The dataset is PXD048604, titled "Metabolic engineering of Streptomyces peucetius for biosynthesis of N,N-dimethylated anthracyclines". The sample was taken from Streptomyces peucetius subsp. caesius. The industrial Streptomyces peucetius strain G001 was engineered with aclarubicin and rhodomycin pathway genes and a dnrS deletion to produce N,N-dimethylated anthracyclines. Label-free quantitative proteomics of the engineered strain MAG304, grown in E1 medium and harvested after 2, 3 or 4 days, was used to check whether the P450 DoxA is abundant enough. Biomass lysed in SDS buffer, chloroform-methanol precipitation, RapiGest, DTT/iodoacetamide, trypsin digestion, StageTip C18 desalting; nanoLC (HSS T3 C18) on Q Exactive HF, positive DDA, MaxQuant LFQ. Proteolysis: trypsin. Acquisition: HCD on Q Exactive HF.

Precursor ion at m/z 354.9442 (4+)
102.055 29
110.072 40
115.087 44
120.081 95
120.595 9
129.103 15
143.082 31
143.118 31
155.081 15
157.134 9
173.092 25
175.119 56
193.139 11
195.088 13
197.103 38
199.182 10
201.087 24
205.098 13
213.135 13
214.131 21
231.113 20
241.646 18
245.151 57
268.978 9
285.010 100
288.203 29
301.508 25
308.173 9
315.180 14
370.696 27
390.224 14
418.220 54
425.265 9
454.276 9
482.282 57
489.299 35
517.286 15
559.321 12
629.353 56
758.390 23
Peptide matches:
- GRFGVAAEFGHIR (confidence 99%)
Modified residues: none; Intensity explained: 68%; Backbone bonds with an ion: 9 of 12; Species: Streptomyces peucetius; Precursor neutral mass: 1415.748 Da
Labelled peaks: 102.055 imm. E, 110.072 imm. H, 115.087 internal AA-CO, 120.081 imm. F, 143.082 internal AA, 173.092 internal AE-CO, 175.119 y1+, 195.088 internal GH, 197.103 b2-NH3+, 201.087 internal AE, 205.098 internal FG, 213.135 y3++, 214.131 b2+, 241.646 y4++, 288.203 y2+, 308.173 internal GHI, 315.180 y5++, 370.696 y6-H2O++, 390.224 a4+, 418.220 b4+, 425.265 y3+, 482.282 y4+, 517.286 b5+, 629.353 y5+, 758.390 y6+